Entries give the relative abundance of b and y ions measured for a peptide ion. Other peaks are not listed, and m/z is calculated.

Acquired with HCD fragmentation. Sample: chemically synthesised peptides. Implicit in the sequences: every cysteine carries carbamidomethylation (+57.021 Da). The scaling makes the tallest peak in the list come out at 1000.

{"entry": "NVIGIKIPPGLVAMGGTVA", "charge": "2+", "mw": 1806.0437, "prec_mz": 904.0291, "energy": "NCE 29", "mass_to_charge": [189.123, 214.119, 290.171, 327.203, 384.224, 404.214, 495.311, 497.308, 535.254, 551.853, 601.387, 606.292, 625.403, 636.906, 730.937, 738.487, 759.447, 809.971, 835.540, 972.518, 989.614, 1069.571, 1102.698, 1201.767, 1272.804, 1310.750, 1403.844, 1460.866], "rel": [78, 635, 14, 300, 378, 19, 65, 308, 40, 420, 608, 23, 111, 565, 100, 1000, 44, 25, 67, 14, 142, 449, 403, 193, 232, 18, 78, 19], "ann": ["y(2)", "b(2)", "y(3)", "b(3)", "b(4)", "y(5)", "b(10)^2+", "b(5)", "y(6)", "b(11)^2+", "b(12)^2+", "y(7)", "b(6)", "b(13)^2+", "b(15)^2+", "b(7)", "b(16)^2+", "b(17)^2+", "b(8)", "y(11)", "b(10)", "y(12)", "b(11)", "b(12)", "b(13)", "y(14)", "b(14)", "b(15)"]}

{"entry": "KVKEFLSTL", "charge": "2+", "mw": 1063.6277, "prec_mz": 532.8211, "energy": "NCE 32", "mass_to_charge": [132.102, 228.171, 233.150, 316.692, 320.182, 356.266, 373.234, 416.750, 433.266, 485.308, 580.334, 632.377, 709.377, 745.461, 832.493, 837.472, 933.540, 936.540], "rel": [473, 130, 1000, 9, 132, 91, 83, 54, 20, 86, 13, 175, 8, 490, 398, 182, 176, 82], "ann": ["y(1)", "b(2)", "y(2)", "b(5)^2+", "y(3)", "b(3)", "b(6)^2+", "b(7)^2+", "y(4)", "b(4)", "y(5)", "b(5)", "y(6)", "b(6)", "b(7)", "y(7)", "b(8)", "y(8)"]}

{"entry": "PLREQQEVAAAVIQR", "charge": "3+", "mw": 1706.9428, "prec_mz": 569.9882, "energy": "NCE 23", "mass_to_charge": [175.119, 258.169, 293.687, 303.178, 312.677, 329.206, 364.724, 367.245, 376.706, 414.259, 416.262, 441.227, 490.762, 496.288, 515.330, 526.280, 561.799, 586.367, 597.317, 624.346, 646.852, 657.404, 703.394, 728.441, 749.410, 752.405, 767.423, 805.952, 827.510, 881.448, 956.552, 980.516, 1051.553, 1122.590, 1193.627], "rel": [45, 28, 23, 74, 16, 49, 60, 40, 132, 33, 269, 970, 1000, 11, 363, 764, 510, 537, 329, 33, 126, 655, 32, 862, 50, 47, 21, 35, 165, 202, 59, 97, 45, 12, 13], "ann": ["y(1)", "y(4)^2+", "y(5)^2+", "y(2)", "b(5)^2+", "y(6)^2+", "y(7)^2+", "b(3)", "b(6)^2+", "y(8)^2+", "y(3)", "b(7)^2+", "b(8)^2+", "b(4)", "y(4)", "b(9)^2+", "b(10)^2+", "y(5)", "b(11)^2+", "b(5)", "b(12)^2+", "y(6)", "b(13)^2+", "y(7)", "y(13)^2+", "b(6)", "b(14)^2+", "y(14)^2+", "y(8)", "b(7)", "y(9)", "b(8)", "b(9)", "b(10)", "b(11)"]}

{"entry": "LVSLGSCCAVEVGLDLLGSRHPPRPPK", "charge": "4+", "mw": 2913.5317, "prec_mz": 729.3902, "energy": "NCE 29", "mass_to_charge": [147.113, 171.113, 213.160, 244.166, 249.163, 300.192, 341.218, 346.216, 547.318, 564.823, 621.365, 677.907, 733.400, 735.420, 774.396, 791.962, 820.473, 828.484, 834.762, 870.007, 872.456, 934.529, 948.428, 984.063, 1019.581, 1099.597], "rel": [292, 170, 1000, 208, 91, 364, 78, 79, 118, 149, 77, 203, 84, 243, 93, 134, 837, 175, 229, 401, 137, 559, 124, 281, 237, 228], "ann": ["y(1)", "y(3)^2+", "b(2)", "y(2)", "y(4)^2+", "b(3)", "y(3)", "y(6)^2+", "y(15)^3+", "y(10)^2+", "y(11)^2+", "y(12)^2+", "y(20)^3+", "y(13)^2+", "b(22)^3+", "y(14)^2+", "y(15)^2+", "y(7)", "y(23)^3+", "y(16)^2+", "y(24)^3+", "y(17)^2+", "b(9)", "y(18)^2+", "y(19)^2+", "y(20)^2+"]}

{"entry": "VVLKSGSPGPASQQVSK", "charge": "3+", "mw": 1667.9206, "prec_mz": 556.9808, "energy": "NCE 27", "mass_to_charge": [147.113, 199.144, 234.145, 312.228, 333.213, 384.734, 413.245, 422.730, 461.272, 497.290, 499.767, 589.330, 671.409, 676.362, 679.357, 718.399, 735.899, 747.400, 785.433, 825.483, 844.452, 901.474, 998.527], "rel": [76, 302, 107, 50, 35, 24, 73, 1000, 61, 55, 507, 77, 248, 497, 143, 52, 825, 275, 179, 491, 280, 175, 66], "ann": ["y(1)", "b(2)", "y(2)", "b(3)", "y(3)", "b(8)^2+", "b(9)^2+", "y(8)^2+", "y(4)", "b(11)^2+", "y(10)^2+", "y(5)", "b(7)", "y(6)", "y(14)^2+", "b(15)^2+", "y(15)^2+", "y(7)", "y(16)^2+", "b(9)", "y(8)", "y(9)", "y(10)"]}

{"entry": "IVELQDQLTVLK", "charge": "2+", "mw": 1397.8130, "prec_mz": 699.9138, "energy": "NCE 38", "mass_to_charge": [147.113, 213.160, 260.197, 342.202, 359.265, 455.286, 460.313, 573.397, 701.456, 816.483, 944.541, 1057.625, 1186.668], "rel": [466, 1000, 368, 462, 166, 59, 338, 136, 105, 262, 169, 150, 201], "ann": ["y(1)", "b(2)", "y(2)", "b(3)", "y(3)", "b(4)", "y(4)", "y(5)", "y(6)", "y(7)", "y(8)", "y(9)", "y(10)"]}

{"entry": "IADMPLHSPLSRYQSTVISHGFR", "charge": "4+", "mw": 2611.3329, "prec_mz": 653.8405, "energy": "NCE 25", "mass_to_charge": [175.119, 185.128, 258.638, 300.155, 302.154, 358.696, 379.209, 516.268, 566.299, 583.313, 599.970, 603.300, 612.323, 632.993, 658.010, 699.698, 716.384, 728.055, 741.382, 745.384, 764.392, 771.736, 778.392, 805.411, 810.078, 825.939, 833.757, 865.424, 874.466, 899.451, 917.982, 948.985, 986.511, 1005.527], "rel": [112, 471, 111, 465, 85, 103, 130, 204, 54, 220, 55, 373, 129, 76, 264, 65, 189, 1000, 118, 79, 112, 251, 157, 155, 918, 88, 939, 88, 308, 167, 146, 207, 116, 77], "ann": ["y(1)", "b(2)", "y(4)^2+", "b(3)", "y(5)^2+", "y(6)^2+", "y(3)", "y(4)", "y(10)^2+", "y(15)^3+", "b(16)^3+", "y(5)", "y(16)^3+", "b(17)^3+", "y(17)^3+", "b(19)^3+", "y(6)", "y(19)^3+", "b(13)^2+", "b(20)^3+", "b(21)^3+", "y(20)^3+", "b(7)", "b(14)^2+", "y(21)^3+", "y(14)^2+", "y(22)^3+", "b(8)", "y(15)^2+", "b(16)^2+", "y(16)^2+", "b(17)^2+", "y(17)^2+", "b(18)^2+"]}

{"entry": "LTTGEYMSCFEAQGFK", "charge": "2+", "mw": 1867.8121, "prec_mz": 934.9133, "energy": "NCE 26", "mass_to_charge": [147.113, 215.139, 294.181, 351.203, 373.208, 479.261, 502.251, 550.298, 602.760, 665.314, 679.341, 684.292, 748.813, 777.324, 796.355, 826.409, 827.847, 878.371, 883.387, 986.440, 1043.417, 1073.472, 1190.486, 1204.513, 1319.528, 1367.576, 1390.565, 1496.618, 1553.640, 1654.688], "rel": [78, 111, 41, 271, 38, 138, 151, 235, 9, 114, 159, 45, 9, 35, 85, 207, 229, 83, 41, 337, 27, 1000, 9, 661, 13, 522, 11, 83, 117, 58], "ann": ["y(1)", "b(2)", "y(2)", "y(3)", "b(4)", "y(4)", "b(5)", "y(5)", "y(10)^2+", "b(6)", "y(6)", "y(11)^2+", "y(12)^2+", "y(13)^2+", "b(7)", "y(7)", "y(14)^2+", "y(15)^2+", "b(8)", "y(8)", "b(9)", "y(9)", "b(10)", "y(10)", "b(11)", "y(11)", "b(12)", "y(12)", "y(13)", "y(14)"]}

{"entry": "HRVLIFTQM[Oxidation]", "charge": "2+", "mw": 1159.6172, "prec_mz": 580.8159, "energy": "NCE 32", "mass_to_charge": [166.053, 294.112, 294.167, 310.206, 383.740, 395.159, 434.264, 498.293, 506.320, 542.228, 619.404, 766.472, 867.520, 995.578], "rel": [1000, 103, 50, 32, 56, 55, 50, 41, 166, 38, 310, 245, 98, 192], "ann": ["y(1)", "y(2)", "b(2)", "b(5)^2+", "b(6)^2+", "y(3)", "b(7)^2+", "b(8)^2+", "b(4)", "y(4)", "b(5)", "b(6)", "b(7)", "b(8)"]}

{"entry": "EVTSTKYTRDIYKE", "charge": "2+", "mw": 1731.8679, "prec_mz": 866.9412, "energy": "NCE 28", "mass_to_charge": [229.118, 276.155, 330.166, 417.198, 439.219, 518.246, 552.303, 591.293, 608.322, 646.341, 647.836, 658.846, 667.330, 702.362, 729.367, 752.886, 793.415, 802.420, 809.404, 823.431, 924.479, 1066.553, 1087.542, 1181.580, 1215.637, 1294.664, 1316.684, 1403.717, 1457.727, 1504.764], "rel": [90, 273, 47, 10, 151, 13, 87, 44, 10, 24, 68, 38, 17, 120, 167, 344, 1000, 215, 32, 43, 99, 38, 235, 109, 113, 123, 65, 65, 159, 56], "ann": ["b(2)", "y(2)", "b(3)", "b(4)", "y(3)", "b(5)", "y(4)", "b(10)^2+", "y(9)^2+", "b(6)", "b(11)^2+", "y(10)^2+", "y(5)", "y(11)^2+", "b(12)^2+", "y(12)^2+", "b(13)^2+", "y(13)^2+", "b(7)", "y(6)", "y(7)", "b(9)", "y(8)", "b(10)", "y(9)", "b(11)", "y(10)", "y(11)", "b(12)", "y(12)"]}

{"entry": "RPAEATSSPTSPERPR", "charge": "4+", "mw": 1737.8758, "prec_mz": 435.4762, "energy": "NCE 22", "mass_to_charge": [175.119, 214.640, 227.624, 254.161, 263.143, 272.172, 313.666, 313.838, 325.198, 327.688, 342.849, 357.182, 371.204, 371.860, 400.698, 405.542, 421.728, 428.273, 429.221, 454.241, 470.254, 489.911, 513.770, 522.262, 525.278, 528.266, 557.286, 607.810, 626.326, 643.328, 654.368, 713.358, 741.400, 800.390], "rel": [2, 3, 15, 21, 37, 5, 93, 239, 22, 4, 57, 11, 14, 9, 18, 17, 53, 8, 16, 122, 1000, 2, 329, 2, 232, 2, 509, 87, 84, 26, 4, 45, 1, 24], "ann": ["y(1)", "y(3)^2+", "b(4)^2+", "b(2)", "b(5)^2+", "y(2)", "b(6)^2+", "y(8)^3+", "b(3)", "y(5)^2+", "y(9)^3+", "b(7)^2+", "y(6)^2+", "y(10)^3+", "b(8)^2+", "y(11)^3+", "y(7)^2+", "y(3)", "y(12)^3+", "b(4)", "y(8)^2+", "b(14)^3+", "y(9)^2+", "b(15)^3+", "b(5)", "y(15)^3+", "y(10)^2+", "y(11)^2+", "b(6)", "y(12)^2+", "y(5)", "b(7)", "y(6)", "b(8)"]}

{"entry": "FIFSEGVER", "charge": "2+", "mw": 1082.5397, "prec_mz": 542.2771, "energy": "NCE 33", "mass_to_charge": [175.119, 261.160, 304.162, 403.230, 408.228, 412.201, 460.251, 495.260, 589.294, 676.326, 823.394, 936.479], "rel": [75, 169, 16, 5, 9, 10, 156, 3, 109, 335, 1000, 50], "ann": ["y(1)", "b(2)", "y(2)", "y(3)", "b(3)", "y(7)^2+", "y(4)", "b(4)", "y(5)", "y(6)", "y(7)", "y(8)"]}

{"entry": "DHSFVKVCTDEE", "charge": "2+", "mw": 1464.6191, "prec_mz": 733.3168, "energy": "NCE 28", "mass_to_charge": [148.060, 253.093, 277.103, 340.125, 392.130, 487.194, 493.178, 537.755, 586.262, 595.269, 653.208, 659.790, 714.357, 752.277, 813.425, 880.372, 973.456, 979.440, 1126.509, 1189.531, 1213.541], "rel": [90, 1000, 49, 211, 31, 105, 39, 48, 275, 126, 73, 99, 40, 29, 72, 108, 39, 95, 95, 26, 191], "ann": ["y(1)", "b(2)", "y(2)", "b(3)", "y(3)", "b(4)", "y(4)", "b(9)^2+", "b(5)", "b(10)^2+", "y(5)", "b(11)^2+", "b(6)", "y(6)", "b(7)", "y(7)", "b(8)", "y(8)", "y(9)", "b(10)", "y(10)"]}

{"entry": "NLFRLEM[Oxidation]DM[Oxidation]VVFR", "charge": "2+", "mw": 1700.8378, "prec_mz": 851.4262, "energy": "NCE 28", "mass_to_charge": [175.119, 228.134, 322.187, 375.203, 421.256, 531.304, 591.768, 667.360, 773.430, 929.422, 1035.493, 1058.464, 1171.549, 1281.597, 1380.665], "rel": [552, 92, 199, 49, 58, 109, 167, 936, 356, 114, 1000, 68, 73, 101, 101], "ann": ["y(1)", "b(2)", "y(2)", "b(3)", "y(3)", "b(4)", "b(9)^2+", "y(5)", "b(6)", "y(7)", "b(8)", "y(8)", "y(9)", "b(10)", "b(11)"]}